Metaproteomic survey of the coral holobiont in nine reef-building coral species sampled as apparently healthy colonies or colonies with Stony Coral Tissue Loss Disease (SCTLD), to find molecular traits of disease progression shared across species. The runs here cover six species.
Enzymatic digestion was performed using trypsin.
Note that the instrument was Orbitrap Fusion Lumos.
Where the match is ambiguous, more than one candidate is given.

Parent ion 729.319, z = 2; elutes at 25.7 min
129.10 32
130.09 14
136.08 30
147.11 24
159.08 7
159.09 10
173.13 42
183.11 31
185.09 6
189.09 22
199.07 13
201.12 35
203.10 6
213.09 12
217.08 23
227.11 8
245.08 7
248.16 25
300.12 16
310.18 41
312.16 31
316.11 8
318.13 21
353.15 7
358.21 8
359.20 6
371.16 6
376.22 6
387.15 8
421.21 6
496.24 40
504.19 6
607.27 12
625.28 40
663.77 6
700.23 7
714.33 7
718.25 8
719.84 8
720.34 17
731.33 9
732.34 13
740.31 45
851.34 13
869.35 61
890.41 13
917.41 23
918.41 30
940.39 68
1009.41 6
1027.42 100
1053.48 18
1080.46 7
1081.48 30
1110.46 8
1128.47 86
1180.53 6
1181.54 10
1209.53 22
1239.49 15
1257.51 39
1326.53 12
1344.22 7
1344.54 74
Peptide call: ISETSAEDEGEYK [99%]
Modifications: none | Theoretical neutral mass: 1456.6205 Da | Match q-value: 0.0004 | Order not fixed by the main ion series: G10-E11
Peak identities: 1027.42 (y9), 1128.47 (y10), 1344.54 (y12), 940.39 (y8), 869.35 (y7), 740.31 (y6), 173.13 (a2), 310.18 (y2), 496.24 (y4), 625.28 (y5), 1257.51 (y11), 201.12 (b2), 129.10 (y1-H2O), 183.11 (b2-H2O), 312.16 (b3-H2O), 136.08 (imm. Y), 147.11 (y1), 217.08 (internal-SE), 189.09 (internal-TS), 318.13 (internal-SET), 300.12 (internal-SET-H2O), 1239.49 (y11-H2O), 130.09 (y1-NH3), 851.34 (y7-H2O), 199.07 (internal-SE-H2O), 1326.53 (y12-H2O), 607.27 (y5-H2O), 316.11 (internal-AED), 1110.46 (y10-H2O), 159.08 (internal-SA), 245.08 (internal-ED), 1009.41 (y9-H2O), 421.21 (y3-H2O), 663.77 (y12-H2O^2)